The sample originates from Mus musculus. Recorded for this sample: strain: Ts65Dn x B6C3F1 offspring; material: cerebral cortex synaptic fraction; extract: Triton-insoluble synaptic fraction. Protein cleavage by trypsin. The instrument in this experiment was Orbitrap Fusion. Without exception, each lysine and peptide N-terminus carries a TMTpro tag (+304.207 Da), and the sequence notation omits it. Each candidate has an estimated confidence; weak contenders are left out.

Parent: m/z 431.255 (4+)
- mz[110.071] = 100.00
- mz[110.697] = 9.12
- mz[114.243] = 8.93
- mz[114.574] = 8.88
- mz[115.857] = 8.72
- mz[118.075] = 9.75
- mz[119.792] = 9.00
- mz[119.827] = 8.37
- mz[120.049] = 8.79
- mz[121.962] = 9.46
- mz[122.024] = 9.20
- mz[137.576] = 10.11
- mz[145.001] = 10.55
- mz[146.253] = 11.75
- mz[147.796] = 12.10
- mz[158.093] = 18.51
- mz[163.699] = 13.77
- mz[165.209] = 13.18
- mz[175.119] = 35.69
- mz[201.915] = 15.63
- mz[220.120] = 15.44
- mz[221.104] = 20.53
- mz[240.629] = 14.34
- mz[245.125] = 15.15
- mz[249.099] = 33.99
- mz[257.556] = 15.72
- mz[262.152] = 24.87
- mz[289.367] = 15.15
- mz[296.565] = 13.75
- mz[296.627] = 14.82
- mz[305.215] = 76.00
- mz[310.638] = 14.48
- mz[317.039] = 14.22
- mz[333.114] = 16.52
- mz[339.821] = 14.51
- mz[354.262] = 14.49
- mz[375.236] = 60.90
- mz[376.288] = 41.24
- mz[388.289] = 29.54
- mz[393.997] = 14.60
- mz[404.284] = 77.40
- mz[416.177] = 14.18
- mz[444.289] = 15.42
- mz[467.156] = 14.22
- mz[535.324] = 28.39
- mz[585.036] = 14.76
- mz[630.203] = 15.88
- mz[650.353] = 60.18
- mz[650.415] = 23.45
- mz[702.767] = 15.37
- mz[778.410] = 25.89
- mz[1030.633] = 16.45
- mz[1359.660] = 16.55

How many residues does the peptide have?
Residue count: 9.

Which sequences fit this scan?
VMDQHKLSR (0.99)

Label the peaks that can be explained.
y1 = 175.119 | y2 = 262.152 | y3 = 375.236 | b1 = 404.284 | b2 = 535.324 | b3 = 650.353 | b4 = 778.410 | y1-NH3 = 158.093 | y2-NH3 = 245.125 | a1 = 376.288 | immonium H = 110.071 | intact tag = 305.215

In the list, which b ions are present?
b1, b2, b3 and b4.

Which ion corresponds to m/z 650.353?
The peak at m/z 650.353 belongs to b3, i.e. the first 3 residues (VMD), charge 1+.